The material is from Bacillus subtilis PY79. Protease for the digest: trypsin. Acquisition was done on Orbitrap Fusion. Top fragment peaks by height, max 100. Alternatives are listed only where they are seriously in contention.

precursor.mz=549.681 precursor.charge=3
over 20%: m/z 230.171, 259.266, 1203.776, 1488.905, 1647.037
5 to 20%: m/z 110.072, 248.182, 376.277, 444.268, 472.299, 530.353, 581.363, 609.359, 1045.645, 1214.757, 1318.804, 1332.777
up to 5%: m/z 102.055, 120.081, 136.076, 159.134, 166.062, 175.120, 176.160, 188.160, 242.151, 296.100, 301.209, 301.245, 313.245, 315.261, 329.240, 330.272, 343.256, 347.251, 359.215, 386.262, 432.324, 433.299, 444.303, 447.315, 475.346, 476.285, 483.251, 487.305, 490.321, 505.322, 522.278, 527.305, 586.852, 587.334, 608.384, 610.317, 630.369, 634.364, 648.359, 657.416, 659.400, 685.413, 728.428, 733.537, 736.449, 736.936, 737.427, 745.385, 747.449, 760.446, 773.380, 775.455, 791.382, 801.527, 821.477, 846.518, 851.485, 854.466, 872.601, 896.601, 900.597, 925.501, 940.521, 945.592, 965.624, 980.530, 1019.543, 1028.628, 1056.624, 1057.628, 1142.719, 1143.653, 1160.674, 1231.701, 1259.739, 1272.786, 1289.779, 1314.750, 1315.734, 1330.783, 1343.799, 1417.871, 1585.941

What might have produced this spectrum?
  [+229.1629]-VN[+0.9840]K[+229.1629]VIEEK[+229.1629] (high)

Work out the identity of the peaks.
376.277	y1
505.322	y2
634.364	y3
747.449	y4
846.518	y5
1203.776	y6
1318.804	y7
329.240	b1
444.268	b2
801.527	b3
900.597	b4
1142.719	b6
301.245	a1
872.601	a4
1647.037	prec
102.055	imm(E)
230.171	cleaved tag

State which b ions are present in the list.
b1, b2, b3, b4 and b6.

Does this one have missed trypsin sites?
Yes; the enzyme missed 1, after K3.

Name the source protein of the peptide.
Arginase (rocF, P39138), residues 80 to 87.

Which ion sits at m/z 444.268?
The peak at m/z 444.268 is the ion b2, which here means the first 2 residues (VN), charge 1+.